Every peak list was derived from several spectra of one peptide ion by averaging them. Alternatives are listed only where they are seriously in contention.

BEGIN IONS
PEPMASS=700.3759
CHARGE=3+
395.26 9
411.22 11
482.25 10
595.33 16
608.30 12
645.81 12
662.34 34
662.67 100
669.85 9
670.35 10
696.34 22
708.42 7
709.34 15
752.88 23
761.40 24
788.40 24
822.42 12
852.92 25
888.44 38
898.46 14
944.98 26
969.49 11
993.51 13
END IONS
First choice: IPLAEALTGYTAHVTTLDGR, probability 99%
PTMs: none | Monoisotopic mass: 2098.1059 Da | Intensity explained: 94% | Bonds covered: 12 of 19
Labelled peaks: b4 (395.26), int. PLAE (411.22), int. PLAEA (482.25), b6 (595.33), y11-H2O 2+ (608.30), y12 2+ (645.81), y6 (662.34), y19 3+ (662.67), b13 2+ (669.85), b13 2+ isotope (670.35), y13 2+ (696.34), b7 (708.42), y14 2+ (752.88), y7 (761.40), y15 2+ (788.40), y16 2+ (852.92), y17 2+ (888.44), y8 (898.46), y18 2+ (944.98), y9 (969.49), y19 2+ (993.51)

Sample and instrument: Species of origin: Zea mays. Fragment ions were generated by CID.